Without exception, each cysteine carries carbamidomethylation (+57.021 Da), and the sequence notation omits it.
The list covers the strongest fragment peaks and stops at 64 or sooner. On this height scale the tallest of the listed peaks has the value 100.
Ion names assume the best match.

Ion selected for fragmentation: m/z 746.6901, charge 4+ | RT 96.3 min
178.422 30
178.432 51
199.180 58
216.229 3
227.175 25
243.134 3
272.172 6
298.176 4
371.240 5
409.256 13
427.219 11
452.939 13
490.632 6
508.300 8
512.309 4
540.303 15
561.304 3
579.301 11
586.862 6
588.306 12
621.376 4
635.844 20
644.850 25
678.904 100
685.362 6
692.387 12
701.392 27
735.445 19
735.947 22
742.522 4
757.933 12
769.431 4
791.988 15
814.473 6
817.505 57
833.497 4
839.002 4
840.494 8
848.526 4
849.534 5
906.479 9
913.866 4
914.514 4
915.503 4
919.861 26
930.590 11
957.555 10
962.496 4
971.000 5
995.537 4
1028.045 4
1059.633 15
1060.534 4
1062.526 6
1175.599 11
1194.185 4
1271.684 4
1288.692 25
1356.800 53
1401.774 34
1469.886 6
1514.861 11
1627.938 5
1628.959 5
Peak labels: y2 (272.172) | y3 (371.240) | y4 (508.300) | y7 (817.505) | y7++ (409.256) | y8 (930.590) | y9 (1059.633) | y10++ (586.862) | y12 (1356.800) | y12++ (678.904) | y12+++ (452.939) | y13 (1469.886) | y13++ (735.445) | y13+++ (490.632) | y14++ (791.988) | y15++ (848.526) | y22+++ (833.497) | y25+++ (919.861) | y26+++ (957.555) | b2 (227.175) | b8 (840.494) | b12 (1288.692) | b12++ (644.850) | b13 (1401.774) | b13++ (701.392) | b14 (1514.861) | b14++ (757.933) | b15 (1627.938) | b15++ (814.473) | b12-H2O++ (635.844) | b13-H2O++ (692.387) | a2 (199.180) | internal LE (243.134) | internal LPS (298.176) | internal PSLE (427.219) | internal PSLEL (540.303) | y13++ M+1 (735.947)
Peptide matches:
1. ILGSDVRVPSYTLILPSLELPVLHVPR - 99%
Modifications: none
Bond coverage: 15 of 26
Protein's organism: Homo sapiens
Precursor neutral mass: 2982.731 Da
Termini: one end was not made by the enzyme
Order taken from the database: G3-D5, V6-V8, P9-T12, P16-S17, P21-L23, P26-R27

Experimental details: Species: Homo sapiens. The sample: material: synovial fluid, immunoprecipitated; clinical group: rheumatoid arthritis. Digestion was done with trypsin. Fragmentation by HCD; spectra measured on Orbitrap Fusion Lumos.